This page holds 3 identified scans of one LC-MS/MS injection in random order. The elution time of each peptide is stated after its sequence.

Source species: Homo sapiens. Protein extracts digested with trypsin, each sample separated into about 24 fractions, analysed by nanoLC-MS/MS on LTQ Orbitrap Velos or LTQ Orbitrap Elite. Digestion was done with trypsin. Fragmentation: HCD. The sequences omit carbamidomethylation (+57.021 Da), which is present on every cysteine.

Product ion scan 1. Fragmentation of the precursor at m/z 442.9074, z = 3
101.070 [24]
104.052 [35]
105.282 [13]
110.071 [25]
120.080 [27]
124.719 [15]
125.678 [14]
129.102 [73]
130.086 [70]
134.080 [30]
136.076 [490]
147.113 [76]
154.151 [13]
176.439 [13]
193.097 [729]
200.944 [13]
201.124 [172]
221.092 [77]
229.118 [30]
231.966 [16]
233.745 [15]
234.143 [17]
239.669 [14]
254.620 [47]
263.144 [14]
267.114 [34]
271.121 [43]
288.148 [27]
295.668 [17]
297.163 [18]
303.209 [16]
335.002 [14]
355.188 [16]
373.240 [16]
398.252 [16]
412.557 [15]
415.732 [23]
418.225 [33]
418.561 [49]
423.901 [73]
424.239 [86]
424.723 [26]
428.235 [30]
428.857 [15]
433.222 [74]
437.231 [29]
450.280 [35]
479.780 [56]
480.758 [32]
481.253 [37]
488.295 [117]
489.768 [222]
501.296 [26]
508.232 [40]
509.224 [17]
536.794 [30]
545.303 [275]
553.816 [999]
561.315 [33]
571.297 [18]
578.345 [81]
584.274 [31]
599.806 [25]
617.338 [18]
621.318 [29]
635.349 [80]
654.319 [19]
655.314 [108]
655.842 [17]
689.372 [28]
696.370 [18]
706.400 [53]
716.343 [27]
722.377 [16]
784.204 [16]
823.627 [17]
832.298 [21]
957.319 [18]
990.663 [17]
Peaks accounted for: y8^2+ (553.816), a2 (193.097), imm Y (136.076), y8-17^2+ (545.303), y7^2+ (488.295), y9^3+ iso1 (424.239), y4 (578.345), y9^2+ (635.349), b2 (221.092), y1 (147.113), y1-18 (129.102), y9^3+ (423.901), y1-17 (130.086), y7-17^2+ (479.780), y5 (706.400), b4^2+ (254.620), b4 (508.232), imm M (104.052), y3 (450.280), y4-17 (561.315), prec-17^3+ (437.231), b5 (621.318), y5-17 (689.372), imm F (120.080), internal MR (288.148), imm Q (101.070), y2 (303.209), internal RIQ (398.252)
Possible identities: {"GYMRIQQFRK": "99%"}
Eluted at 24.7 min

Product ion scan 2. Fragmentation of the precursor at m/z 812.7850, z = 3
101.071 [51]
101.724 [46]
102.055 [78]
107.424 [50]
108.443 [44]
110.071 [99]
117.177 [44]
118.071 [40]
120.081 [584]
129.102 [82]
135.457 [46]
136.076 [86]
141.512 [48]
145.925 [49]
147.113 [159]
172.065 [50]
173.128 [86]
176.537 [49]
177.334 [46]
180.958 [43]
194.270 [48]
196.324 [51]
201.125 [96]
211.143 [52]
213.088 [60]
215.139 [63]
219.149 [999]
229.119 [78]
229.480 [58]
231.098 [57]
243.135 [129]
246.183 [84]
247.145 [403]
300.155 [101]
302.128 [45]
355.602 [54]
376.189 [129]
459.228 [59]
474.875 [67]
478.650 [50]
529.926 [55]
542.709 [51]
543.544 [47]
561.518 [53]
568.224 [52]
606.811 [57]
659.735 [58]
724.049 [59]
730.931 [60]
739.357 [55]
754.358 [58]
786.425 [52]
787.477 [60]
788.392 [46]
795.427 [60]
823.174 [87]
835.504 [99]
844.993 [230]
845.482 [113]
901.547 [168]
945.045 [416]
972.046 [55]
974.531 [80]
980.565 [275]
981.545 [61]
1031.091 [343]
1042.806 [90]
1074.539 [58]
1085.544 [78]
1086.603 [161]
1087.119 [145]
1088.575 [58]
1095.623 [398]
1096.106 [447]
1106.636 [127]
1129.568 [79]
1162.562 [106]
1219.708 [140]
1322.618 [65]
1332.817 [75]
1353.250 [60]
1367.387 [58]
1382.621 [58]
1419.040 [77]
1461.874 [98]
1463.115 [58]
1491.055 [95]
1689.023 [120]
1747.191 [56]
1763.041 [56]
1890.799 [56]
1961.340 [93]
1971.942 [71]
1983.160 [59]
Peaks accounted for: a2 (219.149), imm F (120.081), b20^2+ (1096.106), y17^2+ (945.045), b2 (247.145), y20^2+ (1095.623), y19^2+ (1031.091), y18^2+ (980.565), y15^2+ (844.993), y16^2+ (901.547), y20-18^2+ (1086.603), y1 (147.113), y11 (1219.708), b3 (376.189), y10 (1106.636), y8 (835.504), internal SI (201.125), internal SI-28 (173.128), y2 (246.183), y1-18 (129.102), internal VE (229.119), imm E (102.055), y12 (1332.817), y14^2+ (787.477), y13^2+ (730.931), internal ET-18 (213.088), b4-18 (459.228), internal ET (231.098), y18-17^2+ (972.046), imm Q (101.071)
Possible identities: {"FVETASIDIQIIDRPGPPQIVK": "99%"}
Eluted at 48.7 min

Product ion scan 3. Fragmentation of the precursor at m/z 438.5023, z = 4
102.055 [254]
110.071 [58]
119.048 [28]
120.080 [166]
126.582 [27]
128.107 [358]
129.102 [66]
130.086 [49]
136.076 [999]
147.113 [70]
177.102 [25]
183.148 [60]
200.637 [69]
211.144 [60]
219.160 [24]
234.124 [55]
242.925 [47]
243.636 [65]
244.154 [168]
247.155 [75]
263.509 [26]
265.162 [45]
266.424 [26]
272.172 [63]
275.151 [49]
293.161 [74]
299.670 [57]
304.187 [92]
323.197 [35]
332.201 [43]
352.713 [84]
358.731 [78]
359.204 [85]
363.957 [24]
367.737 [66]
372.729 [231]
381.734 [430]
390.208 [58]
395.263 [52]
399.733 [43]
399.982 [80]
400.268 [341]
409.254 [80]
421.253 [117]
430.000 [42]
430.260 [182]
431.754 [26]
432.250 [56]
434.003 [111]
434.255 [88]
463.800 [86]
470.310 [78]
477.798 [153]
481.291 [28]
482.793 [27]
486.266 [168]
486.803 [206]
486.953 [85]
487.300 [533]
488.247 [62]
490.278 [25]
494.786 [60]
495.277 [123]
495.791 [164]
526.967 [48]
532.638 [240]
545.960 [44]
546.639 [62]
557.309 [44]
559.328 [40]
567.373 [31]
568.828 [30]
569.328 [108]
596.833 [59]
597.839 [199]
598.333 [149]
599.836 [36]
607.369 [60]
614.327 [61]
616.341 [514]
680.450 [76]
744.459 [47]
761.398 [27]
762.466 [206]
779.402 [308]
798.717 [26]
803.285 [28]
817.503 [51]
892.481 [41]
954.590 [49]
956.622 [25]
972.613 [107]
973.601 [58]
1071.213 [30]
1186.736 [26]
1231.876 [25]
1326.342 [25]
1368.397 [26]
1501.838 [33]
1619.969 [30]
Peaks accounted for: imm Y (136.076), y4 (487.300), y5 (616.341), b6^2+ (381.734), a1 (128.107), y3 (400.268), y6 (779.402), imm E (102.055), y13^3+ (532.638), b6-18^2+ (372.729), b6 (762.466), b8^2+ (486.803), b7^2+ (430.260), y4^2+ (244.154), y8-18^2+ (486.266), b8-18^2+ (477.798), y5-18 (598.333), y8^2+ (495.277), b7-18^2+ (421.253), prec-18^4+ (434.003), prec-17^4+ (434.255), y12^3+ (486.953), y13^4+ iso1 (399.982), internal IRTV (470.310), b2 (293.161), y1 (147.113), y3^2+ (200.637), y1-18 (129.102), internal PL-28 (183.148), internal PL (211.144), y6^2+ (390.208), imm H (110.071), y5-18^2+ (299.670), b8-18 (954.590), y1-17 (130.086), b2-18 (275.151), b6-18 (744.459), a2 (265.162), b5^2+ (332.201), y13^4+ (399.733), y7 (892.481), b9-18^2+ (559.328), b5-18^2+ (323.197), y6-18 (761.398)
Possible identities: {"(ac)-LHIRTVPLYESPRK": "99%"}
Eluted at 36.1 min